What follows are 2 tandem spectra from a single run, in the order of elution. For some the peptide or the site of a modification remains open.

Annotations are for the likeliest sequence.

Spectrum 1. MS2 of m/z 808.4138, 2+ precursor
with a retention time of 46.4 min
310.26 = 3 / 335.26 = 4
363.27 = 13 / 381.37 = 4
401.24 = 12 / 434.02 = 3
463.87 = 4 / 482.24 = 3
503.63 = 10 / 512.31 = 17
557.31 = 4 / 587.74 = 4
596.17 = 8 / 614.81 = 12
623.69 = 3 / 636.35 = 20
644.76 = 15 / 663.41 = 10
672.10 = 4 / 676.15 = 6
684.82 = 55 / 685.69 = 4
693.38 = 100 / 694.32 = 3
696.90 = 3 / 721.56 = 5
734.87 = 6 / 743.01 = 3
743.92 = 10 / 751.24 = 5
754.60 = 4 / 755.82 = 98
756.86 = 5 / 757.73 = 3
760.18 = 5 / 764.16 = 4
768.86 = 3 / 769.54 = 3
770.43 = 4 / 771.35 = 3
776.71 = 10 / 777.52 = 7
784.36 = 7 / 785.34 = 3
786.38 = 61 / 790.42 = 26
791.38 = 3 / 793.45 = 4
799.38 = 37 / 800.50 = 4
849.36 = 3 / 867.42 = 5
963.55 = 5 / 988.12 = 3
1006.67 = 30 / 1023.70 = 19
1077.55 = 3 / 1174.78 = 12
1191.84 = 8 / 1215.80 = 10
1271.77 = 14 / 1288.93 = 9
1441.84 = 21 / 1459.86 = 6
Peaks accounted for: 401.24 y_3 +PER; 463.87 y_8^2; 1023.70 y_9 +P; 512.31 y_9^2; 1191.84 y_11 +PA; 1288.93 y_12 +P; 693.38 y_13^2 +P; 743.92 y_14^2 +T; 1215.80 b_12; 1441.84 b_14 +PE; 754.60 y_6-H2O; 1006.67 y_9-NH3; 503.63 y_9-H2O^2; 1174.78 y_11-NH3; 1271.77 y_12-NH3; 310.26 b_3-H2O; 769.54 b_8-H2O; 799.38 parent-H2O^2
Rank 1: (ac)-STPPPAPPGSQRPER - 98%
Monoisotopic mass: 1614.8114 Da

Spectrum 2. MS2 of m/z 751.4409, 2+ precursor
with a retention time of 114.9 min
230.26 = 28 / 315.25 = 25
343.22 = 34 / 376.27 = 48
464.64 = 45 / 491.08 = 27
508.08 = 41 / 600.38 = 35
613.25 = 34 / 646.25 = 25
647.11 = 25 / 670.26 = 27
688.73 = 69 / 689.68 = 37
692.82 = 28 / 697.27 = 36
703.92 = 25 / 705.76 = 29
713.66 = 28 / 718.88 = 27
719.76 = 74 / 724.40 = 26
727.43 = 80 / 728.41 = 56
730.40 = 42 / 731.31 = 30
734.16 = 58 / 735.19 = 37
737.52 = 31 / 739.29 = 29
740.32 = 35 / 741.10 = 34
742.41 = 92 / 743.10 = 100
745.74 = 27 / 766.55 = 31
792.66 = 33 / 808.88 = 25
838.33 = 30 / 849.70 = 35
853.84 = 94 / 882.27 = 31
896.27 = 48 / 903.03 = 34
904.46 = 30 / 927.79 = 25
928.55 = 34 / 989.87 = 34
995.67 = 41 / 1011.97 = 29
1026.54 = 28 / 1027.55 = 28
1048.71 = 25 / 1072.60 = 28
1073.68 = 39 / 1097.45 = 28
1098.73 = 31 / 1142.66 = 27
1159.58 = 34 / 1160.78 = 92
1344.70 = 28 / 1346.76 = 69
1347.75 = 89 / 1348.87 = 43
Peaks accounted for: -
Rank 1: no peptide assigned

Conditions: organism=Paratrimastix pyriformis. Differential centrifugation fractions (9 pellets plus cytosol); SP3 trypsin digestion; TMT10plex labelling; pooled and high-pH reversed-phase fractionated into 8 fractions; nanoLC on 50 cm EASY-Spray column, Orbitrap Fusion SPS-MS3. Sample conditions: material: cells; tmt channels: differential centrifugation subcellular fractions (LOPIT). Cleavage enzyme: trypsin. Fragmentation: CID; instrument: Orbitrap Fusion. Fragment masses are of low resolution, good to about 0.5 m/z.